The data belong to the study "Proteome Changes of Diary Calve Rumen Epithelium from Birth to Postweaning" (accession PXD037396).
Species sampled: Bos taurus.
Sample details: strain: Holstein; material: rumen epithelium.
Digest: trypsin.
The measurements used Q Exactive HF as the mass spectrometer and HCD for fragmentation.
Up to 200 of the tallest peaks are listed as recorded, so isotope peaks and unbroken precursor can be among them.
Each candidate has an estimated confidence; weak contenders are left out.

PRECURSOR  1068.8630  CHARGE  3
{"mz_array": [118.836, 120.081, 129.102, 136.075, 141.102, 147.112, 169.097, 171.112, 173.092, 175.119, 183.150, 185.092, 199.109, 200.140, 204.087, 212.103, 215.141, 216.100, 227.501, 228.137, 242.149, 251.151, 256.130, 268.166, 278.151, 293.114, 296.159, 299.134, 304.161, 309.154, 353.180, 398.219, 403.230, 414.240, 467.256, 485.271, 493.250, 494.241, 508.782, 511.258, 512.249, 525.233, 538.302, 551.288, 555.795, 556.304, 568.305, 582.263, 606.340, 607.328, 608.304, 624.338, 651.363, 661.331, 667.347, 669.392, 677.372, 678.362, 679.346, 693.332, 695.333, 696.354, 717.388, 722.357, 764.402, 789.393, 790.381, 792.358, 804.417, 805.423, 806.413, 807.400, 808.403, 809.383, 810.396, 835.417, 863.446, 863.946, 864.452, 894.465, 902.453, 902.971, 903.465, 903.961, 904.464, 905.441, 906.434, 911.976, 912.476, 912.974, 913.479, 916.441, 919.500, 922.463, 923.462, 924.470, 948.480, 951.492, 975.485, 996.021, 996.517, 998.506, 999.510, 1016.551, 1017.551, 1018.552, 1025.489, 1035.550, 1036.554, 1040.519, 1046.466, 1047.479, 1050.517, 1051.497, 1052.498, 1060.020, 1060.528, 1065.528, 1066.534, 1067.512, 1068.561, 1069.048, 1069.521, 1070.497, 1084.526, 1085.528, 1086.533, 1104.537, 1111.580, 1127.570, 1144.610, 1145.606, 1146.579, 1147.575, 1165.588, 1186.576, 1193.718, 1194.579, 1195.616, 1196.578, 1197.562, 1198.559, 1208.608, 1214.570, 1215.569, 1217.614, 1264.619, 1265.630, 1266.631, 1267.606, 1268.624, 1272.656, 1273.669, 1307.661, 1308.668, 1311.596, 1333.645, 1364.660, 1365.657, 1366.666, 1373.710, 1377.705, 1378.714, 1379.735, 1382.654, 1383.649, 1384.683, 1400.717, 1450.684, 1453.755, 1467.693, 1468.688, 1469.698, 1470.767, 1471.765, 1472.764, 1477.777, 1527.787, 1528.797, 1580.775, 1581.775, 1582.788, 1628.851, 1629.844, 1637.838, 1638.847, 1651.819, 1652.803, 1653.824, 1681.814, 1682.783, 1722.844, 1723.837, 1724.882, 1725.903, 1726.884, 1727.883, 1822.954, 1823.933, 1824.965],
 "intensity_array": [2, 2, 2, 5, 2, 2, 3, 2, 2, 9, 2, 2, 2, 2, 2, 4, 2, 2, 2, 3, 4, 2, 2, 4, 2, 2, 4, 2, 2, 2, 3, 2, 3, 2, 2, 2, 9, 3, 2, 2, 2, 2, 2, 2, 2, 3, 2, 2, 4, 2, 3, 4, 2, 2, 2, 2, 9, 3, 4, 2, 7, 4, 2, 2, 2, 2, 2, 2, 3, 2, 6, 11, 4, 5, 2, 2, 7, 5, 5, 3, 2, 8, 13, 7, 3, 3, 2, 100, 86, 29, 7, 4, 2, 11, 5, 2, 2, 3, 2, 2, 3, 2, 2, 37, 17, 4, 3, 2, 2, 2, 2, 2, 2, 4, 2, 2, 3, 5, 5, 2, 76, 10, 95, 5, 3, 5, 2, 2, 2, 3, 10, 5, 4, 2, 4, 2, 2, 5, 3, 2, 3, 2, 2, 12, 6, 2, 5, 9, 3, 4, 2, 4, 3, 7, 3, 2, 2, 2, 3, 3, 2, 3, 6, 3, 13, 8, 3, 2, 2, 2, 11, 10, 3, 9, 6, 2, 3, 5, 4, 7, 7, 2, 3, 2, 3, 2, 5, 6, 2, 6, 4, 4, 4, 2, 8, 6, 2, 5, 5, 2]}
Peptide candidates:
* SPNPEGINIYEPAPPTGPTQQPLEALGNFR - 0.99
Formula: C143H218N38O46; Calculated mass: 3203.5887 Da; Precursor error: -6.7 ppm; Matched intensity: 54%; Bonds covered: 24 of 29; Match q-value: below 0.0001; Organism: Bos taurus; Measured neutral mass: 3203.567 Da; Residues whose order the peaks leave open: S1-P2, P4-E5, P12-A13, G27-F29
Matched peaks:
ion	m/z
immonium F	120.08
immonium Y	136.08
int PA-CO	141.10
int PA	169.10
int GI	171.11
y1	175.12
b2	185.09
int PT	199.11
int PN	212.10
int ALG	242.15
int PTG	256.13
int PPT-H2O	278.15
int YE	293.11
int PPT	296.16
b3	299.13
int PNP	309.15
int PPTG	353.18
y4	493.25
y9 2+	508.78
b5	525.23
b6	582.26
y5	606.34
int PNPEGI	608.30
int PEGINI	624.34
y6	677.37
y12-H2O 2+	678.36
b7	695.33
y14 2+	764.40
y7-NH3	789.39
b8-NH3	792.36
y7	806.41
b8	809.38
y16 2+	863.45
y16 2+ isotope	863.95
y16 2+ 2nd isotope	864.45
a9	894.47
y17-H2O 2+	902.97
y17-NH3 2+	903.47
y17-NH3 2+ isotope	903.96
y17-NH3 2+ 2nd isotope	904.46
b9-NH3	905.44
y17 2+	911.98
y17 2+ isotope	912.48
y17 2+ 2nd isotope	912.97
y17 2+ 3rd isotope	913.48
y8	919.50
b9	922.46
b9 isotope	923.46
b9 2nd isotope	924.47
y19 2+	996.02
y19 2+ isotope	996.52
y9-NH3	999.51
y9	1016.55
y9 isotope	1017.55
y9 2nd isotope	1018.55
y20 2+	1060.53
b10	1085.53
b10 isotope	1086.53
y10-NH3	1127.57
y10	1144.61
y10 isotope	1145.61
a11	1186.58
b11-H2O	1196.58
b11-NH3	1197.56
b11-NH3 isotope	1198.56
b11	1214.57
b11 isotope	1215.57
y11	1272.66
y11 isotope	1273.67
b13-H2O	1364.66
b13-H2O isotope	1365.66
b13-H2O 2nd isotope	1366.67
y12	1373.71
b13	1382.65
b13 isotope	1383.65
y27 2+	1453.76
y13	1470.77
y13 isotope	1471.77
y13 2nd isotope	1472.76
y14	1527.79
y14 isotope	1528.80
y15	1628.85
y15 isotope	1629.84
y16	1725.90
y17	1822.95